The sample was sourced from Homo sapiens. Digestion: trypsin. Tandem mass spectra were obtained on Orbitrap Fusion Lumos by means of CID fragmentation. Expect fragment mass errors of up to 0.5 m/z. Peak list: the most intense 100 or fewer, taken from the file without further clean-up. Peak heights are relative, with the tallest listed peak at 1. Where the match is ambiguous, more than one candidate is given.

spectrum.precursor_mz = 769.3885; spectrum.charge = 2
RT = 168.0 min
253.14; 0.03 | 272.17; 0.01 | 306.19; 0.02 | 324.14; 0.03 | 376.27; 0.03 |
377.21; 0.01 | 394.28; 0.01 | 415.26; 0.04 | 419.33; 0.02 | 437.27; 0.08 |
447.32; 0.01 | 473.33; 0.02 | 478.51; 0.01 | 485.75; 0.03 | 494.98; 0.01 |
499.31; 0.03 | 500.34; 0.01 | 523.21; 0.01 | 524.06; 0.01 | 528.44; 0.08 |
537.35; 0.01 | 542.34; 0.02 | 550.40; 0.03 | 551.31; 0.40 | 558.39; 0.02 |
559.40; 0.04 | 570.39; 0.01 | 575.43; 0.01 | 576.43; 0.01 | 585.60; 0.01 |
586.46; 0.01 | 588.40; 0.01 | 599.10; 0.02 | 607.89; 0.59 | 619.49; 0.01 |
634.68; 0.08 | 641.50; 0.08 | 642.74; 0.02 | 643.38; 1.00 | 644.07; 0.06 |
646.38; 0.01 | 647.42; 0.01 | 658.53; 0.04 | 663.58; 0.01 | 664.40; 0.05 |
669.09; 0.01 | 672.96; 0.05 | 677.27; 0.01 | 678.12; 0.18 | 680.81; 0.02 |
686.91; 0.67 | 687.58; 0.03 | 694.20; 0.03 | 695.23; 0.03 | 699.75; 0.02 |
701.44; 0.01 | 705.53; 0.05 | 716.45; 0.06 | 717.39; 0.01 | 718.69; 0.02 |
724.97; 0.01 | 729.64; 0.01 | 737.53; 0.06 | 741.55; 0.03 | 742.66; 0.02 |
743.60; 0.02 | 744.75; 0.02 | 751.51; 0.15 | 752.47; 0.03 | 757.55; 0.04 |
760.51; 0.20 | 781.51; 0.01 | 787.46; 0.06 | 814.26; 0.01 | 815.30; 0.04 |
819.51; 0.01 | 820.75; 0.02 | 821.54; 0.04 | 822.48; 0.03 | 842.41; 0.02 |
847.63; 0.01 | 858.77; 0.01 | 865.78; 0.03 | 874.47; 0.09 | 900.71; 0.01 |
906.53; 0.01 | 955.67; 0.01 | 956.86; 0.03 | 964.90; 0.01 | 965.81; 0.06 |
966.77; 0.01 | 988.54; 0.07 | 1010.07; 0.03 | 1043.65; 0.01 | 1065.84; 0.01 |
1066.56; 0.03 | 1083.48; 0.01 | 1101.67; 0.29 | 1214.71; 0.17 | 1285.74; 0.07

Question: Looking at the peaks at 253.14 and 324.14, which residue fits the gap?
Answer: Peak-to-peak difference 71.00; matches alanine (A), residue mass 71.04.

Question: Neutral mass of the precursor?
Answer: It is 1536.762 Da, since (m/z − 1.00728) × 2 gives that value.

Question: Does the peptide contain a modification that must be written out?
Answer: Yes, the peptide carries a TMT 6/10/11-plex tag on the N-terminus.

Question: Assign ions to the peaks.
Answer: 253.14: y2; 324.14: y3; 419.33: y4-H2O; 437.27: y4; 473.33: b3; 550.40: y5; 664.40: y6; 716.45: b5; 717.39: b5 13C; 751.51: y7; 752.47: y7 13C; 760.51: prec-H2O^2+; 787.46: b6; 874.47: b7; 988.54: b8; 1101.67: b9; 1214.71: b10; 1285.74: b11

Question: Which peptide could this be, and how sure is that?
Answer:
  [TMT6plex]-GDADQASNILASF (confidence 99%)

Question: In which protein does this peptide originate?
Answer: Matrin-3 (MATR3, P43243), residues 103 to 115.

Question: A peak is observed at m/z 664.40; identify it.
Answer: m/z 664.40 is y6: the last 6 residues (NILASF), charge 1+.

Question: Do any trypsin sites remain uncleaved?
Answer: It has none.

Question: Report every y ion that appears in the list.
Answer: y2, y3, y4, y5, y6 and y7.